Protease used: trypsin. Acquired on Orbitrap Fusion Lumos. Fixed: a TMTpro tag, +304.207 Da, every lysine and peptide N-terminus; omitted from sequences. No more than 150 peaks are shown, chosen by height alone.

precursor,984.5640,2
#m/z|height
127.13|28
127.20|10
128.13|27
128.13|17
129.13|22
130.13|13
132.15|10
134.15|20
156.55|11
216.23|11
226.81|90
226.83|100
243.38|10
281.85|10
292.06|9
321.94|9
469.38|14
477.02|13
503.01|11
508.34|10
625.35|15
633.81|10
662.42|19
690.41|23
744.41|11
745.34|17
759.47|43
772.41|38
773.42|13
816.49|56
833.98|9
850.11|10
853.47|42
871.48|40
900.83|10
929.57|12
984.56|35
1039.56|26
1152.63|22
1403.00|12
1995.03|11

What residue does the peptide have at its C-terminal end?
K (lysine).

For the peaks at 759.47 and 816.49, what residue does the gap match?
The spacing of 57.02 matches glycine (G), whose residue mass is 57.02.

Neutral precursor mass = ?
Take the m/z, subtract 1.00728, multiply what remains by 2, and you get 1967.113 Da.

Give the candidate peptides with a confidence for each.
GNTLYWIGPPGGK - 99%

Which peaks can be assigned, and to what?
127.13 reporter, 128.13 reporter, 128.13 reporter, 129.13 reporter, 130.13 reporter, 132.15 reporter, 134.15 reporter, 508.34 y2, 662.42 y4, 690.41 b4, 759.47 y5, 816.49 y6, 853.47 b5, 929.57 y7, 984.56 p^2+, 1039.56 b6, 1152.63 b7

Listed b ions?
b4, b5, b6 and b7.

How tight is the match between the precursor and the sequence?
A theoretical m/z of 984.5636 puts the error at +0.4 ppm.

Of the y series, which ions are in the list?
y2, y4, y5, y6 and y7.

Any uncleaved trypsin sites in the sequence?
No missed cleavages.